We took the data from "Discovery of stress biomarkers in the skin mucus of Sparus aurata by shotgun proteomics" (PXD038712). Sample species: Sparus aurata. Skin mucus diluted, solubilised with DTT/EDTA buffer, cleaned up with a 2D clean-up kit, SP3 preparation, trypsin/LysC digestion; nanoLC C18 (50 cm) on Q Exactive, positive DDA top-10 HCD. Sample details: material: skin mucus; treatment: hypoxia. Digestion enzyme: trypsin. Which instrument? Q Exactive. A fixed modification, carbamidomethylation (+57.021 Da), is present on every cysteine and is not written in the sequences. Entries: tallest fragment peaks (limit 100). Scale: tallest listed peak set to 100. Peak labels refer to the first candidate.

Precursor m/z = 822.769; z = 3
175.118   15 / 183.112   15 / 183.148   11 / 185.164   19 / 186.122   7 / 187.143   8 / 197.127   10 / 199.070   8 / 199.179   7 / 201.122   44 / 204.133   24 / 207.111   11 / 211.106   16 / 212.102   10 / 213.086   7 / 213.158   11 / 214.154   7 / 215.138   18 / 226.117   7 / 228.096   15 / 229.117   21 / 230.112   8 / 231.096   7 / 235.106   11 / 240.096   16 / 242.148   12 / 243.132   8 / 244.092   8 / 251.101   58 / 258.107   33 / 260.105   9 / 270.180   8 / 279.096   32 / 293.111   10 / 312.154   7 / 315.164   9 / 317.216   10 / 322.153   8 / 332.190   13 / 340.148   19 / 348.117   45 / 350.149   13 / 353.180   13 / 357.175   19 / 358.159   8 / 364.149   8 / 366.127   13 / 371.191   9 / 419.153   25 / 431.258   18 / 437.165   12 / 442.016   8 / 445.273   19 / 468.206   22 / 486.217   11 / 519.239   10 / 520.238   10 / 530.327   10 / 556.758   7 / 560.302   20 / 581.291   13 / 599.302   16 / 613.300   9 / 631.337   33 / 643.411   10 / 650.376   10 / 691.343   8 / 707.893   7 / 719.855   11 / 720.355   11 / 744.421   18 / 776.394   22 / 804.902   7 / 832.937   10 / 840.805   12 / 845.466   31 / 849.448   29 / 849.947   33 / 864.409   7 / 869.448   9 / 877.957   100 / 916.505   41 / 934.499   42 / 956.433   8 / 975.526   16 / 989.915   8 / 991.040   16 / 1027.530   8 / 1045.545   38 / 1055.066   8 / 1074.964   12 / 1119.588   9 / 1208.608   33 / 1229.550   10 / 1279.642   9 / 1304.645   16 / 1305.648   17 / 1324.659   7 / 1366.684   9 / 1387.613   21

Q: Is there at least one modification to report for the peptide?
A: No, none.

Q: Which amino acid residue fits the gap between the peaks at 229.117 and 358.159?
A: A gap of 129.042 fits glutamate (E), residue mass 129.043.

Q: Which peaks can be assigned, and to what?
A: 204.133 (y2); 317.216 (y3); 431.258 (y4); 530.327 (y5); 643.411 (y6); 650.376 (y11^2); 707.893 (y12^2); 849.448 (y15^2); 877.957 (y16^2); 934.499 (y17^2); 991.040 (y18^2); 1055.066 (y19^2); 1119.588 (y20^2); 229.117 (b2); 358.159 (b3); 486.217 (b4); 599.302 (b5); 186.122 (y2-H2O); 869.448 (y16-NH3^2); 211.106 (b2-H2O); 340.148 (b3-H2O); 468.206 (b4-H2O); 581.291 (b5-H2O); 201.122 (a2); 226.117 (GPA internal); 353.180 (EQL-H2O internal); 357.175 (VEQ internal); 371.191 (EQL internal); 849.947 (y15^2 iso1)

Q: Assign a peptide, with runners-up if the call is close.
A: EVEQLLGPADDTRYHVLVNLGK, confident
Probable second peptide in the scan: DYSAYEATIADLQGK, charge 2, m/z 822.89; its peaks: 279.096 (b2); 332.190 (y3); 366.127 (b3); 437.165 (b4); 445.273 (y4); 560.302 (y5); 631.337 (y6); 744.421 (y7); 845.466 (y8); 916.505 (y9); 1045.545 (y10); 1208.608 (y11); 1279.642 (y12); 1366.684 (y13)